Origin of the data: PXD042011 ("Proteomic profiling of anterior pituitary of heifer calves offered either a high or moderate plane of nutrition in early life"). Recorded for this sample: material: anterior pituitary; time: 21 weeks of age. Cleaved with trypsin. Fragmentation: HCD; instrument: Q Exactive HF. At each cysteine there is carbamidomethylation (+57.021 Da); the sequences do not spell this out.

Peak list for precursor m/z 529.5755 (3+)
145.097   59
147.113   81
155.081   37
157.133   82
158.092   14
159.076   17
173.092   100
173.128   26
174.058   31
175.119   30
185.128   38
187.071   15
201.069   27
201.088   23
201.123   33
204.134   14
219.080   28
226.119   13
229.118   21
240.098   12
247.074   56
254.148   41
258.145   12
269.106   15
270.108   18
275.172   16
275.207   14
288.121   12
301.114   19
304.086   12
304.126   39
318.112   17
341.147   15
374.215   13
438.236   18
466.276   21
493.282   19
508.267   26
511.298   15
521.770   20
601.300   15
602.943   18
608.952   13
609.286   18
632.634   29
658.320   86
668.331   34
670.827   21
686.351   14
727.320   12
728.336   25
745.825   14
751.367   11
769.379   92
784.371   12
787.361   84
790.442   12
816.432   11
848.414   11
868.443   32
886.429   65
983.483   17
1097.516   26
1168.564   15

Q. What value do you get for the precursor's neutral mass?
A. 1585.705 Da, which is the difference m/z − 1.00728 multiplied by 3.

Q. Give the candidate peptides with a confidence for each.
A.
  MDATANDVTSDRYK (99%)

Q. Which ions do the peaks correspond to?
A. y_1 +K (147.113), y_3 +RY (466.276), y_5 +SD (668.331), y_6 +T (769.379), y_7 +V (868.443), y_8 +D (983.483), y_9 +N (1097.516), y_10 +A (1168.564), y_12 2+ +AT (670.827), y_13 2+ +D (728.336), b_2 +MD (247.074), b_3 +A (318.112), y_6-H2O (751.367), a_2 (219.080), DAT-H2O internal (270.108), DAT internal (288.121), AND internal (301.114)

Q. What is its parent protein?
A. Protein disulfide-isomerase A4 (PDIA4, Q29RV1), residues 581 to 594.

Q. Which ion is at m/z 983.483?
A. The m/z 983.483 peak is y_8, meaning the last 8 residues (DVTSDRYK), charge 1+.